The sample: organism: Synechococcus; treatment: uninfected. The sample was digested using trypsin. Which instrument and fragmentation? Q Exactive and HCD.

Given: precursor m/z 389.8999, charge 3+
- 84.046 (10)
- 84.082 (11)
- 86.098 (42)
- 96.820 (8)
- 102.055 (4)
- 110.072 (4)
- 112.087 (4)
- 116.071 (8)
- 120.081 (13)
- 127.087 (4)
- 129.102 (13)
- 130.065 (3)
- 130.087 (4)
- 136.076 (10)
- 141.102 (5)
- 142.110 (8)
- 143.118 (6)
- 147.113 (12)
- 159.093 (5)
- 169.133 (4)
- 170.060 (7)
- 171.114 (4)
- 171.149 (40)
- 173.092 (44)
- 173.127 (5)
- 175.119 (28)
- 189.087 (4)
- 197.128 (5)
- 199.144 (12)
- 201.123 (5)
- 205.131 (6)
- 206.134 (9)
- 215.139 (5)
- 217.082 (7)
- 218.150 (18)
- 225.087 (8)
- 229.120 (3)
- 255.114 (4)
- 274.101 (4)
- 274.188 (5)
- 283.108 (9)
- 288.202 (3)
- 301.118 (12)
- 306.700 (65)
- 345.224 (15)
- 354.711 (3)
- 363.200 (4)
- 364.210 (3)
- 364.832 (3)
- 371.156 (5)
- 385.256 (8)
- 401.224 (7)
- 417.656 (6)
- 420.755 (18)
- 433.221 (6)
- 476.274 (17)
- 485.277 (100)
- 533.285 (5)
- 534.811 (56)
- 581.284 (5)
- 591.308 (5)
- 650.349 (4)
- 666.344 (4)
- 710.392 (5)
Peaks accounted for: 175.119: y_1, 288.202: y_2, 385.256: y_3, 306.700: y_5++, 364.210: y_6++, 420.755: y_7++, 485.277: y_8++, 534.811: y_9++, 199.144: b_2, 710.392: y_6-NH3, 476.274: y_8-H2O++, 171.149: a_2, 201.123: VE-CO internal, 229.120: VE internal, 86.098: immonium L/I, 102.055: immonium E, 112.087: immonium R-NH3
Hits:
1. VVELDARPLR | 0.99
PTMs: none
Calculated mass: 1166.6772 Da
Precursor error: +0.6 ppm
Intensity explained: 54%
Cleavages seen: 8 of 9
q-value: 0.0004